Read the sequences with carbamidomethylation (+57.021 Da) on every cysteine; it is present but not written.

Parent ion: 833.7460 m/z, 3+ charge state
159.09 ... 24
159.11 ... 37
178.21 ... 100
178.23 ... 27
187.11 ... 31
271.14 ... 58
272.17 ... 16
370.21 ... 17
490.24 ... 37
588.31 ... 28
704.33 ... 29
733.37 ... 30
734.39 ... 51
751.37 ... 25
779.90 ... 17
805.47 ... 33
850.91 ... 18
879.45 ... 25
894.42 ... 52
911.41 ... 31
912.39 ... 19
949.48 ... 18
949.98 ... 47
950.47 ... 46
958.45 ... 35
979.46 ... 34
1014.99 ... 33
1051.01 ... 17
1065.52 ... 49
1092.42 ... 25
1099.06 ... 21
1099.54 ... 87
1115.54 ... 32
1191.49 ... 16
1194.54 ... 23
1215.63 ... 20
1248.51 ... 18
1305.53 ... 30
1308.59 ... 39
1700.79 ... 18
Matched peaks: 490.24 is y4; 704.33 is y6; 979.46 is y8; 1700.79 is y15; 850.91 is y15++; 894.42 is y16++; 958.45 is y17++; 1014.99 is y18++; 1065.52 is y19++; 271.14 is b3; 370.21 is b4
Peptide call: AAQVTIQSSGTFSNKFQVDNSNR (high, 90%)
Modifications: none; Elemental formula: C105H167N33O38; Theoretical neutral mass: 2498.2150 Da; Precursor mass error: +0.5 ppm; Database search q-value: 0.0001; Order not shown by the fragments: A1-Q3, S9-K15, F16-Q17, V18-D19, N20-R23

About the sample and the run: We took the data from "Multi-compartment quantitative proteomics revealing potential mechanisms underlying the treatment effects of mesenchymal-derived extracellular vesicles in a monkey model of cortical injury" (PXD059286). The sample analysed here came from Macaca mulatta. Sample details: material: depleted plasma; health: cortical injury of primary motor cortex; time: 14 days after injury (before second infusion). Digestion enzyme: trypsin. Acquired on Orbitrap Fusion Lumos with HCD.